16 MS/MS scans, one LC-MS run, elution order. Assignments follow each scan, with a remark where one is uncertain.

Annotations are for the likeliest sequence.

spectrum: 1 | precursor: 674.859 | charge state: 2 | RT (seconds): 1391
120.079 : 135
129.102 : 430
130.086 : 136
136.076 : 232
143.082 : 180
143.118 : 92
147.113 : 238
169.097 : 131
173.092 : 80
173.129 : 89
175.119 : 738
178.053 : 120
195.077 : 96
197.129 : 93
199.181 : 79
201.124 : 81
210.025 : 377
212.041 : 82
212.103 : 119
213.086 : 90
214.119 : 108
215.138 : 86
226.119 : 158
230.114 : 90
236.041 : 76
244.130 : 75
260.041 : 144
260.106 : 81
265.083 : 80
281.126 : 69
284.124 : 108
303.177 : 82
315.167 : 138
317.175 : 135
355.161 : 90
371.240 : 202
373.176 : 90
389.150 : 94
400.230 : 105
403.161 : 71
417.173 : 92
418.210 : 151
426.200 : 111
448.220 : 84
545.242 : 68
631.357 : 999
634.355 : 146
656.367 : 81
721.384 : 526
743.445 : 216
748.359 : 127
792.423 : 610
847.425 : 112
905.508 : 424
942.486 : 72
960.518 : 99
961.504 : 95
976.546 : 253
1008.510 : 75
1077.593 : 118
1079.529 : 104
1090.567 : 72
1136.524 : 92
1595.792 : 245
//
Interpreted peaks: 175.12 y1, 634.36 y6, 721.38 y7, 792.42 y8, 905.51 y9, 976.55 y10, 1077.59 y11, 143.08 b2, 373.18 b4, 355.16 b4-18, 426.20 b5-18, 244.13 a3
Best hit: AAETALASTTSGIR
Probability: 99%
Other contenders: none in contention
Chemical formula: C55H97N17O22
Intensity explained: 32%

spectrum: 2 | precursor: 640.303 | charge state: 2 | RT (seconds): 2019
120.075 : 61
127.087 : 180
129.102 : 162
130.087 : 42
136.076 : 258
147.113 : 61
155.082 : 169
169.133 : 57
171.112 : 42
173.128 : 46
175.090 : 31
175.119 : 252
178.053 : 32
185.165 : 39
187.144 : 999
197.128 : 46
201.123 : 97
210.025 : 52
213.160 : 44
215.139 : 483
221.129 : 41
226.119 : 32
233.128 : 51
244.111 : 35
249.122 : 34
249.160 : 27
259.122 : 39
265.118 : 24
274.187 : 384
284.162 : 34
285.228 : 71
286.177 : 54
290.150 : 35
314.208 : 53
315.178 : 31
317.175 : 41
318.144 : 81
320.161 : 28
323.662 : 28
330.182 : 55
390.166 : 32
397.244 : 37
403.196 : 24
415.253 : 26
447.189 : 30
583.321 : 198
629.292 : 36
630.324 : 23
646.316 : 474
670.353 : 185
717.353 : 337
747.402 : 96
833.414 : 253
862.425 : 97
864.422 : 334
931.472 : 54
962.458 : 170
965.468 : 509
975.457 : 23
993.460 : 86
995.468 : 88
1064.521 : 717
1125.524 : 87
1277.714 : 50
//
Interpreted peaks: 175.12 y1, 274.19 y2, 583.32 y5, 670.35 y6, 833.41 y7, 962.46 y8, 1125.52 y9, 155.08 b2, 318.14 b3, 447.19 b4, 127.09 a2, 290.15 a3, 390.17 internal PYE, 136.08 imm Y
Best hit: GPYEYSPPDVR
Probability: 99%
Other contenders: none in contention
Chemical formula: C58H82N14O19
Intensity explained: 28%

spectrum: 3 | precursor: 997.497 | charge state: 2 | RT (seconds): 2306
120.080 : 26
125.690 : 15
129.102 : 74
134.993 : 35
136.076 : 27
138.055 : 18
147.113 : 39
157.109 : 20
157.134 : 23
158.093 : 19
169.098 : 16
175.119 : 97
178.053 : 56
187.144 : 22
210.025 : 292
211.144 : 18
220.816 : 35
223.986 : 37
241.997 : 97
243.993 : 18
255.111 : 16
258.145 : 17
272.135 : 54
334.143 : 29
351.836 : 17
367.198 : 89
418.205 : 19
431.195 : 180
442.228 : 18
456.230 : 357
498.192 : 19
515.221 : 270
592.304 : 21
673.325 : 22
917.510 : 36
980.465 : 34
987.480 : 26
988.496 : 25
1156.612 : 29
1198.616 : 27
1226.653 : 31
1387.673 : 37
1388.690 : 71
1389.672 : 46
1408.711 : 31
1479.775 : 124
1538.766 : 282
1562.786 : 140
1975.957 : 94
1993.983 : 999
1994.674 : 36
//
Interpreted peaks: 175.12 y1, 456.23 y4, 1198.62 y11, 1408.71 y13, 1479.78 y14, 272.14 b2, 515.22 b4, 1538.77 b14, 157.11 y1-18, 158.09 y1-17, 255.11 b2-17, 498.19 b4-17, 988.50 precursor-18^2, 1993.98 precursor, 120.08 imm F
Best hit: RDQDAPIGFNPVLDHSGR
Probability: 90%
Other contenders: none in contention
Chemical formula: C85H132N28O28
Intensity explained: 57%

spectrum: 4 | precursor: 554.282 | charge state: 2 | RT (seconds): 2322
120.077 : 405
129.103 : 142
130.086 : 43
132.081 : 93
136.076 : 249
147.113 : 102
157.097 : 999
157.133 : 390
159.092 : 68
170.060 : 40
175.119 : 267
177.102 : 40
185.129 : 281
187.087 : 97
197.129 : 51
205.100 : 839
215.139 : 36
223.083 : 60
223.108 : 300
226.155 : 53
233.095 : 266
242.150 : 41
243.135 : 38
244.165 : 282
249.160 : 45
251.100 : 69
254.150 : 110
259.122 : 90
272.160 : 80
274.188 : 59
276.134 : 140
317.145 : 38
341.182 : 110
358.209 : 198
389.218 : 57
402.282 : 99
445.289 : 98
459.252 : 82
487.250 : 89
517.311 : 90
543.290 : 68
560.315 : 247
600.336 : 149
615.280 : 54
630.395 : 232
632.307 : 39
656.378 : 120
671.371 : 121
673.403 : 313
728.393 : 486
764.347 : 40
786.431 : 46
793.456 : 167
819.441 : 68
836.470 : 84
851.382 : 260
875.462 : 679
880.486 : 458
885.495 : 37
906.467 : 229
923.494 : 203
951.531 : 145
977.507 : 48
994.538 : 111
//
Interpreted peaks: 147.11 y1, 244.17 y2, 358.21 y3, 487.25 y4, 600.34 y5, 671.37 y6, 728.39 y7, 875.46 y8, 233.10 b2, 129.10 y1-18, 130.09 y1-17, 226.16 y2-18, 341.18 y3-17, 205.10 a2, 242.15 internal GAL, 276.13 internal FGA, 389.22 internal FGAL
Best hit: TMFGALENPK
Probability: 99%
Other contenders: none in contention
Chemical formula: C49H78N12O15S
Intensity explained: 34%

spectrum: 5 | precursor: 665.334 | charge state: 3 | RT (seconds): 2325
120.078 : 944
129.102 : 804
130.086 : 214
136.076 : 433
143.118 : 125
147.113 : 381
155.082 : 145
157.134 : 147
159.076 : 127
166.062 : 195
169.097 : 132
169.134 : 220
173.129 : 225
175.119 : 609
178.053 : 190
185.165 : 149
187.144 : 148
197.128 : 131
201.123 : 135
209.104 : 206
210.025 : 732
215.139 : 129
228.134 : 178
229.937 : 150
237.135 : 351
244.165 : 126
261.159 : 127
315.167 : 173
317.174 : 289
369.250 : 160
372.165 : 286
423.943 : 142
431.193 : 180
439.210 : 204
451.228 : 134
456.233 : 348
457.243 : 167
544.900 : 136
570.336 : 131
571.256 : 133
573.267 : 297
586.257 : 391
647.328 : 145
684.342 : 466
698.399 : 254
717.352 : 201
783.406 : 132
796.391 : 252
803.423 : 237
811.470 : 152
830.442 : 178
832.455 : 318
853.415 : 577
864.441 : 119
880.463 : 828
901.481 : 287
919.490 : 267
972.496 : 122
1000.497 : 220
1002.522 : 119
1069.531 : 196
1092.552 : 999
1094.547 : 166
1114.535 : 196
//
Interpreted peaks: 175.12 y1, 456.23 y4, 571.26 y5, 684.34 y6, 783.41 y7, 880.46 y8, 586.26 b5, 796.39 b7, 853.42 b8, 1000.50 b9, 1114.54 b10, 439.21 y4-17, 647.33 y12-18^2, 972.50 a9, 120.08 imm F
Best hit: RDQDAPIGFNPVLDHSGR
Probability: 99%
Other contenders: none in contention
Chemical formula: C85H132N28O28
Intensity explained: 33%

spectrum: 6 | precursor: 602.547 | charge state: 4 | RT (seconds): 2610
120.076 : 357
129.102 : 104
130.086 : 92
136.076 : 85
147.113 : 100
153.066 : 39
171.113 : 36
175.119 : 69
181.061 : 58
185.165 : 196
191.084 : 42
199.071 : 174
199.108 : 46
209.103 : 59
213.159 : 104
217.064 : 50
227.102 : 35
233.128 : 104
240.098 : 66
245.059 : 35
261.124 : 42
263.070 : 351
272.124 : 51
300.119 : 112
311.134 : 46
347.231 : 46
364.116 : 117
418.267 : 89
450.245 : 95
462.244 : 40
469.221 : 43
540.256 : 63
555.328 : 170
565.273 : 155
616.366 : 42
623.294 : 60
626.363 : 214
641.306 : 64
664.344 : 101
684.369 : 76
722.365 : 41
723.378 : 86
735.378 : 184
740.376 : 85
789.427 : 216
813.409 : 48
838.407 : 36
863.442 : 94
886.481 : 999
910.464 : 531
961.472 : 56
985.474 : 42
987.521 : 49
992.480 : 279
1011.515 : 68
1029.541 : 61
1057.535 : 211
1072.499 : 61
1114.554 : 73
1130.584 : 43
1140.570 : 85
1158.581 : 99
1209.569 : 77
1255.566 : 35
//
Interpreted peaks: 147.11 y1, 347.23 y3, 418.27 y4, 555.33 y5, 626.36 y6, 789.43 y7, 886.48 y8, 987.52 y9, 1130.58 y20^2, 263.07 b2, 364.12 b3, 129.10 y1-18, 130.09 y1-17, 199.07 b2-64, 245.06 b2-18, 300.12 b3-64, 1209.57 b11-64, 1255.57 b11-18, 1072.50 b19-18^2, 469.22 internal PYAH, 540.26 internal PYAHA, 641.31 internal PYAHAT, 136.08 imm Y
Best hit: M[+15.9949]DTPELRPTTDFTPYAHATVK
Probability: 99%
Other contenders: none in contention
Chemical formula: C106H163N27O35S
Intensity explained: 45%

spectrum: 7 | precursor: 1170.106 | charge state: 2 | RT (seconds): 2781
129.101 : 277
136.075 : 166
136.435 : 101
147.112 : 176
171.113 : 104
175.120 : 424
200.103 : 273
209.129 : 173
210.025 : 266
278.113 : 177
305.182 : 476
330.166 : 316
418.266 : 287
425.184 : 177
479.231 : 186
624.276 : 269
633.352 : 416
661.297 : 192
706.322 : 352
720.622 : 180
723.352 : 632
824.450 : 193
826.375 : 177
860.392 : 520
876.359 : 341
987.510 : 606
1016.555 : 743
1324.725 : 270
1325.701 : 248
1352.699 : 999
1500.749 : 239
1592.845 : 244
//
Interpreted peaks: no ion series assigned
Best hit: no confident match

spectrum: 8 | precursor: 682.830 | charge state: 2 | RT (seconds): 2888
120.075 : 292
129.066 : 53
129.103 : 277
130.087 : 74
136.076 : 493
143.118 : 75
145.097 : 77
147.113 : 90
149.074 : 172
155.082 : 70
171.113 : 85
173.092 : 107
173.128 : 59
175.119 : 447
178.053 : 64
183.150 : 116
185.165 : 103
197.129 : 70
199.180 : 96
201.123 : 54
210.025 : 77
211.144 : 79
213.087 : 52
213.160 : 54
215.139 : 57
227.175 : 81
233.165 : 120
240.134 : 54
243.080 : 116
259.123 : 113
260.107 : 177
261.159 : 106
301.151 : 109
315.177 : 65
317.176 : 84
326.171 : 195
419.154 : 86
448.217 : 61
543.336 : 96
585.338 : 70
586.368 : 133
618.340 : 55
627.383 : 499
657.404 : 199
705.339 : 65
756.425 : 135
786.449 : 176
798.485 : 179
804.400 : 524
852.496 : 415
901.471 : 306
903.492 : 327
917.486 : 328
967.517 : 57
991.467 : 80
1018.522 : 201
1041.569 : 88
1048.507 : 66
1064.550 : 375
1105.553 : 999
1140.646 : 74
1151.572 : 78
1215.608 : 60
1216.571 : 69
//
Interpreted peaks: 175.12 y1, 586.37 y5, 657.40 y6, 786.45 y7, 901.47 y8, 136.08 imm Y
Best hit: ENGYDEAANLIR
Probability: 99%
Other contenders: none in contention
Chemical formula: C57H89N17O22
Intensity explained: 17%

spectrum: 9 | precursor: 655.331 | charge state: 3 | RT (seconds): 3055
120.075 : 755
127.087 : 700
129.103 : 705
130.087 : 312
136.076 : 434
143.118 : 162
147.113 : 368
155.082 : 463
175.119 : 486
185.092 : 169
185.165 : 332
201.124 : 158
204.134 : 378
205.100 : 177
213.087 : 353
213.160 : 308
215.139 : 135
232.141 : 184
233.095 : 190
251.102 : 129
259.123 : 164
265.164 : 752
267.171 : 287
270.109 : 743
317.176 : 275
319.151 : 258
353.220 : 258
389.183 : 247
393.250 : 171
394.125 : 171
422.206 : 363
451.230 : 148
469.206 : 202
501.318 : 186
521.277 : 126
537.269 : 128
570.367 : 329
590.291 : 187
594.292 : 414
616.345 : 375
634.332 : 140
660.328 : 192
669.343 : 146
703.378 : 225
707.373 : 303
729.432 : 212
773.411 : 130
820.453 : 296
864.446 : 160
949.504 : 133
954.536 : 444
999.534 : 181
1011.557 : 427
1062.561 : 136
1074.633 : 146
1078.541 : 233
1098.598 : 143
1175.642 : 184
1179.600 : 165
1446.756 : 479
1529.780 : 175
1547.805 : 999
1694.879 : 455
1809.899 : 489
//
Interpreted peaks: 147.11 y1, 204.13 y2, 422.21 y4, 521.28 y5, 1062.56 y9, 1175.64 y10, 1446.76 y13, 1547.81 y14, 1694.88 y15, 1809.90 y16, 155.08 b2, 270.11 b3, 129.10 y1-18, 130.09 y1-17, 1529.78 y14-18, 127.09 a2, 451.23 internal EALH
Best hit: GPDFTAEALHRTFVSMGK
Probability: 99%
Other contenders: none in contention
Chemical formula: C87H134N24O26S
Intensity explained: 37%

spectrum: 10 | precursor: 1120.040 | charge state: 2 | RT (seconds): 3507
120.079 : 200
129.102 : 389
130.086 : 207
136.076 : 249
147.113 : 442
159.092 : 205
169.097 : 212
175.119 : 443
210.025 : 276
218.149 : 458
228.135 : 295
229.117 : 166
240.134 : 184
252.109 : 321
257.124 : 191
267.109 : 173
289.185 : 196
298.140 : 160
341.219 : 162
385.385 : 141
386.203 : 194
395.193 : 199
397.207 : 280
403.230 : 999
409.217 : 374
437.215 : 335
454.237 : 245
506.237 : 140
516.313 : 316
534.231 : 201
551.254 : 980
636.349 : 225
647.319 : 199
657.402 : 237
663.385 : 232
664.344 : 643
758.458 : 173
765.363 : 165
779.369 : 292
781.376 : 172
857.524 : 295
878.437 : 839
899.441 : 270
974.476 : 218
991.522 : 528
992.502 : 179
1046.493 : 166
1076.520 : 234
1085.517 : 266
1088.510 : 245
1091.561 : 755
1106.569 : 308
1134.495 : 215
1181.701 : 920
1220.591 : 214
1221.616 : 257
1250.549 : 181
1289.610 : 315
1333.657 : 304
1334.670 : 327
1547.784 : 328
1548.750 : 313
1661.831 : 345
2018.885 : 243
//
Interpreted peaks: no ion series assigned
Best hit: no confident match

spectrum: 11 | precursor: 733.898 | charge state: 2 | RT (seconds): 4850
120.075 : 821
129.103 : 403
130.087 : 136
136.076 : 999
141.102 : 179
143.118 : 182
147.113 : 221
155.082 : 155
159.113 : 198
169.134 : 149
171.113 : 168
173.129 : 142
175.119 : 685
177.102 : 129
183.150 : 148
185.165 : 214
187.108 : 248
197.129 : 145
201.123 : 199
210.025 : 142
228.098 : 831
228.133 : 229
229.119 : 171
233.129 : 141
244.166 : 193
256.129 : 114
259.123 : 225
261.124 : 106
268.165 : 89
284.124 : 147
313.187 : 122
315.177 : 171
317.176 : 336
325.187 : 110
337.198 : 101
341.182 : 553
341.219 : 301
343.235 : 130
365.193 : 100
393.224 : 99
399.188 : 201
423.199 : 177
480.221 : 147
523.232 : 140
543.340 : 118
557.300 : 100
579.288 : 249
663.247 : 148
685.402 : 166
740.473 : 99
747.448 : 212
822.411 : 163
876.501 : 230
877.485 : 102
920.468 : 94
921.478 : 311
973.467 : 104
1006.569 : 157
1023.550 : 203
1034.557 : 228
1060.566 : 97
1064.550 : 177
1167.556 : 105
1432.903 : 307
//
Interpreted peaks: 228.13 b3, 365.19 b4, 480.22 b5, 579.29 b6, 822.41 b8, 921.48 b9, 1034.56 b10, 337.20 a4, 1006.57 a10
Best hit: GAVHDVKDVLDSVL
Probability: 80%
Other contenders: another sequence or form (confidence 20%)

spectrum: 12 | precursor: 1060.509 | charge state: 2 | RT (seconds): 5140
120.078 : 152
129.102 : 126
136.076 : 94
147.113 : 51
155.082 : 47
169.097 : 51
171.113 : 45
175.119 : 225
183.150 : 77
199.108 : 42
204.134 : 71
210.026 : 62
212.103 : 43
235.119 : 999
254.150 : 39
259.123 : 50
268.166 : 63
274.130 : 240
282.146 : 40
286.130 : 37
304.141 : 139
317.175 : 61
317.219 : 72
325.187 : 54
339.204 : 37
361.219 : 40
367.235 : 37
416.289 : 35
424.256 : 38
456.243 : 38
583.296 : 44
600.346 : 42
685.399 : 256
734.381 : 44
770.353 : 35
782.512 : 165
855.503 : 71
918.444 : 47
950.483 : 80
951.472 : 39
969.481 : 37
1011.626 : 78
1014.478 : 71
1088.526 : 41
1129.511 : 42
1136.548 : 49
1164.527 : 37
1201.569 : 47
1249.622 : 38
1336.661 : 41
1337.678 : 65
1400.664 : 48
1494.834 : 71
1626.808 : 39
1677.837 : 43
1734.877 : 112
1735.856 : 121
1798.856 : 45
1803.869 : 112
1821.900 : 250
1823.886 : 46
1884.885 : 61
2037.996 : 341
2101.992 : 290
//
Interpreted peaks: 175.12 y1, 770.35 y6, 1014.48 y8, 1129.51 y9, 1400.66 y12, 1798.86 y16, 235.12 b2, 950.48 y8-64, 1136.55 y10-64, 1249.62 y11-64, 1336.66 y12-64, 1677.84 y15-64, 1821.90 y17-64, 304.14 b3-18, 1088.53 b11-18, 268.17 internal GPL, 583.30 internal PSGPLM, 136.08 imm Y
Best hit: HPSGPLMSIADLMGM[+15.9949]EYVR
Probability: 85%
Other contenders: HPSGPLMSIADLM[+15.9949]GMEYVR (confidence 5%)
The site of the modification is ambiguous.
Chemical formula: C91H146N24O28S3
Intensity explained: 39%

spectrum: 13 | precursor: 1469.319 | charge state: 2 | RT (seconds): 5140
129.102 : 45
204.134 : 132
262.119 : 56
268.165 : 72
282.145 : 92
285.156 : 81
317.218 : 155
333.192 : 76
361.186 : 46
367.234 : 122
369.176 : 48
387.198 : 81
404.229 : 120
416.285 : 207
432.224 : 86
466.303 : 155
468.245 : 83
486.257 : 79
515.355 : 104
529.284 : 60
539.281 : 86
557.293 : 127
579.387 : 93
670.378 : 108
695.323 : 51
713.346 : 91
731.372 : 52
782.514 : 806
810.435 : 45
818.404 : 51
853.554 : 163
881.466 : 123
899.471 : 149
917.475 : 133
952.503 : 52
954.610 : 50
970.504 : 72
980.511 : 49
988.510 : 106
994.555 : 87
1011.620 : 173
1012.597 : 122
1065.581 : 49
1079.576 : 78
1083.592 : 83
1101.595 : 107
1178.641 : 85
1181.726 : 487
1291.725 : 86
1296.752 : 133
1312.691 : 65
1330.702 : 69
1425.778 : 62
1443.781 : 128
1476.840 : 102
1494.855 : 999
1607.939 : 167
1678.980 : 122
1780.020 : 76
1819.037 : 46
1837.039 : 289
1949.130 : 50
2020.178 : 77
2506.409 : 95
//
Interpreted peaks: 204.13 y2, 317.22 y3, 416.29 y4, 515.36 y5, 782.51 y8, 853.55 y9, 1011.62 y11, 1181.73 y13, 1296.75 y14, 1494.86 y16, 1607.94 y17, 1678.98 y18, 1780.02 y19, 1837.04 y20, 2506.41 y27, 262.12 b3, 361.19 b4, 432.22 b5, 731.37 b8, 818.40 b9, 917.48 b10, 988.51 b11, 1101.60 b12, 1330.70 b15, 1443.78 b16, 129.10 y1-18, 1476.84 y16-18, 1819.04 y20-18, 970.50 b11-18, 1083.59 b12-18, 1312.69 b15-18, 1425.78 b16-18, 333.19 a4, 404.23 a5, 268.17 internal VAP, 285.16 internal GGVA, 367.23 internal PGLV, 466.30 internal PGLVV, 486.26 internal PTTSV, 557.29 internal PTTSVA, 579.39 internal PGLVVI
Best hit: FGGVAPTTSVALGTALPTDGIGTAPGLVVIGK
Probability: 99%
Other contenders: none in contention
Chemical formula: C133H221N33O41
Intensity explained: 78%

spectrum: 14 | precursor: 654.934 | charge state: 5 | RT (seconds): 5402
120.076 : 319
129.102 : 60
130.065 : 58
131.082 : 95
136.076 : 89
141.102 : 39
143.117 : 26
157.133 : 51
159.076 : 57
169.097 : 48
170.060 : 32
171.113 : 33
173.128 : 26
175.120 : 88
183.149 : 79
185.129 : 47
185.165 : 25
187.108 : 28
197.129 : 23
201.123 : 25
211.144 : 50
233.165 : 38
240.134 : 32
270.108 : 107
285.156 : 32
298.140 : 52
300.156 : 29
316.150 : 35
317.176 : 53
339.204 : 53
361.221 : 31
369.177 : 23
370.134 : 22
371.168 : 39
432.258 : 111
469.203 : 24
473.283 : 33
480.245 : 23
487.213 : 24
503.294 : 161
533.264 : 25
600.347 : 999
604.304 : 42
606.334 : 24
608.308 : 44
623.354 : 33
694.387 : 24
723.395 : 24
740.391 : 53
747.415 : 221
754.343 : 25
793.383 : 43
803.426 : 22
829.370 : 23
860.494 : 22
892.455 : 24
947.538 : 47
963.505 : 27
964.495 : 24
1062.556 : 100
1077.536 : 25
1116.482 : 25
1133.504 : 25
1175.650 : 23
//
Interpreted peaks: 175.12 y1, 361.22 y3, 432.26 y4, 503.29 y5, 600.35 y6, 747.42 y7, 860.49 y8, 947.54 y9, 1062.56 y10, 1175.65 y11, 159.08 b2, 487.21 b6, 1133.50 b13, 370.13 b5-18, 469.20 b6-18, 829.37 b10-18, 1116.48 b13-17, 131.08 a2, 141.10 internal PA-28, 143.12 internal VA-28, 157.13 internal AI-28, 169.10 internal PA, 171.11 internal VA, 173.13 internal SL-28, 183.15 internal PL-28, 185.13 internal AI, 187.11 internal VS, 201.12 internal SL, 211.14 internal PL, 240.13 internal PAA, 270.11 internal PGD, 285.16 internal ANV, 298.14 internal IDS-18, 300.16 internal AID, 316.15 internal IDS, 339.20 internal PLQ, 480.25 internal PGDPL, 608.31 internal PGDPLQ, 623.35 internal PLQANV
Best hit: SADGGVSATTTANPGDPLQANVAIDSLFPAASVR
Probability: 90%
Other contenders: none in contention
Chemical formula: C139H224N40O51
Intensity explained: 72%

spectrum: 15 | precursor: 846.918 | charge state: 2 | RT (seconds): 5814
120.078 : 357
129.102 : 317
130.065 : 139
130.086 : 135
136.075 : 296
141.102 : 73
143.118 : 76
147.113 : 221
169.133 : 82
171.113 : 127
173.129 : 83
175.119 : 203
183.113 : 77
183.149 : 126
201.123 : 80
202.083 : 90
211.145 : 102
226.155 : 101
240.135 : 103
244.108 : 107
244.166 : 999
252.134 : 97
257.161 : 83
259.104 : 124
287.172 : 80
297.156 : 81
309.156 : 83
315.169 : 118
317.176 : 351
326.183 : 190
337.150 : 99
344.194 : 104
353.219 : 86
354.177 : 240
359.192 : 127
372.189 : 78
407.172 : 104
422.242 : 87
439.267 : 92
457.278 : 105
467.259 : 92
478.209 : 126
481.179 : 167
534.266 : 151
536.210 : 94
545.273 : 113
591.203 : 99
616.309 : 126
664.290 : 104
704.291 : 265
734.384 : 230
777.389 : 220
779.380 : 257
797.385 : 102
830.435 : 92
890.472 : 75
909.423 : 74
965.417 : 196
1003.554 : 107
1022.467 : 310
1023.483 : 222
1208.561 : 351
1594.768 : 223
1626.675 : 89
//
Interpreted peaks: no ion series assigned
Best hit: not identified

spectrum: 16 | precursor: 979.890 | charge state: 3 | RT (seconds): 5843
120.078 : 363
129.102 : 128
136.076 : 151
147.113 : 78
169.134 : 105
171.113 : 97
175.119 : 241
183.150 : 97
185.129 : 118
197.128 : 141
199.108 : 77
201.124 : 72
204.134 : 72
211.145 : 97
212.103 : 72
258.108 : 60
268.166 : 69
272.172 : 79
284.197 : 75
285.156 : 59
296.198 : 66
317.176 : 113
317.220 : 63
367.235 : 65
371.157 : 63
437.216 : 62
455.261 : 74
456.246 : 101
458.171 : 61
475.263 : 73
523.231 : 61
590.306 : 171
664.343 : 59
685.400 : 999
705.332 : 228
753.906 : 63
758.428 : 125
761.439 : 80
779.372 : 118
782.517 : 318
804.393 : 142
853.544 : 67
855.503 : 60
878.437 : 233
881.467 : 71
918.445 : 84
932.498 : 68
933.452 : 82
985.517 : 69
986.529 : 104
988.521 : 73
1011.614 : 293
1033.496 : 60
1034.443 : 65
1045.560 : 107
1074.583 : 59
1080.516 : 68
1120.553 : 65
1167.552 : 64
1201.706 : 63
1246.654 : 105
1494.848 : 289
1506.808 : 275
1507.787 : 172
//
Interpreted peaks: 147.11 y1, 204.13 y2, 317.22 y3, 782.52 y8, 853.54 y9, 1011.61 y11, 1494.85 y16, 988.52 b11, 129.10 y1-18, 268.17 internal VAP, 284.20 internal VAL, 285.16 internal GGVA, 367.24 internal PGLV, 371.16 internal PTDG, 120.08 imm F
Best hit: FGGVAPTTSVALGTALPTDGIGTAPGLVVIGK
Probability: 90%
Other contenders: none in contention
Chemical formula: C133H221N33O41
Intensity explained: 26%

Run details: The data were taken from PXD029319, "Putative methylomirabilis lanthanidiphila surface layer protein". Derived from Candidatus Methylomirabilis lanthanidiphila. SDS-boiled, ultracentrifuged S-layer enrichment; urea denaturation, DTT/iodoacetamide, trypsin or chymotrypsin digestion, Oasis HLB desalting; nanoLC C18 gradient, Q Exactive Plus, Top10 DDA. Sample details: material: enriched S-layer patches from bioreactor enrichment culture; medium: nitrite mineral medium with methane; extract: S-layer enrichment (SDS boiling, ultracentrifugation). The protease used was trypsin.